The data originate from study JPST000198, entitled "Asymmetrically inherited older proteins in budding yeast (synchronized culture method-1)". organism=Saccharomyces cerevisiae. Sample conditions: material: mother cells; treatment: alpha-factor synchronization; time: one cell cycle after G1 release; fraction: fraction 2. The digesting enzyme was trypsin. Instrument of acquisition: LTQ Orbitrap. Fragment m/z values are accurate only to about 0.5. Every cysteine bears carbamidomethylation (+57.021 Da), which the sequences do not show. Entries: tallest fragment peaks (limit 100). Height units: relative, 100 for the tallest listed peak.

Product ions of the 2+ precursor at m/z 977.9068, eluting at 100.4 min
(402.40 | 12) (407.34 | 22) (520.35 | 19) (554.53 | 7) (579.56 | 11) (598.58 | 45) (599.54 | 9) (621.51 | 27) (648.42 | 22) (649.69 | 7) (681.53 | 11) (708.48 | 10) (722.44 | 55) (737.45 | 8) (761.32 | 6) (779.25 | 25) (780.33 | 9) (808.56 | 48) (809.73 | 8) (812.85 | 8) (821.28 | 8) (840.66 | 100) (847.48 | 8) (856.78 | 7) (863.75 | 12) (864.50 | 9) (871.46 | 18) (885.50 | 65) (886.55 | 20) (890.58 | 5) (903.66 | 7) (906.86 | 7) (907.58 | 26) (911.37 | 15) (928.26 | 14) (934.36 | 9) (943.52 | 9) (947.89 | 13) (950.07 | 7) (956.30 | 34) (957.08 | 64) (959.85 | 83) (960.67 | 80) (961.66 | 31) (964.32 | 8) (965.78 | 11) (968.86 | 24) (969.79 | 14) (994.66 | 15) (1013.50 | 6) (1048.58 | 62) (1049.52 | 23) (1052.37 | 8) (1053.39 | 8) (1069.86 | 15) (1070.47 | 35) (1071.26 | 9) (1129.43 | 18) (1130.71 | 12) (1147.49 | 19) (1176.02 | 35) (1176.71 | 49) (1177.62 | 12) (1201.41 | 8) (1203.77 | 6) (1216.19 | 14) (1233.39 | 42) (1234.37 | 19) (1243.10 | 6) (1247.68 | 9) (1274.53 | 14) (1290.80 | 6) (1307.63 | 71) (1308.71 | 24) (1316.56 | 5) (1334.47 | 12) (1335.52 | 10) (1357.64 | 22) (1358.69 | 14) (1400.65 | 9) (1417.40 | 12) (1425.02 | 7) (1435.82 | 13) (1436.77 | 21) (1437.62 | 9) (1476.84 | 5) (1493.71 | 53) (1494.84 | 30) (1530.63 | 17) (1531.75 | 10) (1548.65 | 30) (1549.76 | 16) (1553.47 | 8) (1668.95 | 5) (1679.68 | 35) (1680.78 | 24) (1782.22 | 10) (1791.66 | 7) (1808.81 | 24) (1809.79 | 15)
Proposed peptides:
  DCWGEMQYYTTLMEK - 99%
Calculated mass: 1953.7947 Da
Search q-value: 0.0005
Protein's organism: Saccharomyces cerevisiae
Order not shown by the fragments: D1-C2, M13-E14
Peak assignments:
407.34	y3
520.35	y4
621.51	y5
722.44	y6
885.50	y7
1048.58	y8
1176.71	y9
1307.63	y10
1436.77	y11
1493.71	y12
840.66	y13++
779.25	b6
1070.47	b8
1233.39	b9
1334.47	b10
1548.65	b12
1808.81	b14
761.32	b6-H2O
1052.37	b8-H2O
1316.56	b10-H2O
1530.63	b12-H2O
1791.66	b14-NH3
1679.68	b13 or y13
968.86	precursor-H2O++
780.33	b6 13C
886.55	y7 13C
1049.52	y8 13C
1177.62	y9 13C
1234.37	b9 13C
1308.71	y10 13C
1335.52	b10 13C
1437.62	y11 13C
1494.84	y12 13C
1531.75	b12-H2O 13C
1549.76	b12 13C
1809.79	b14 13C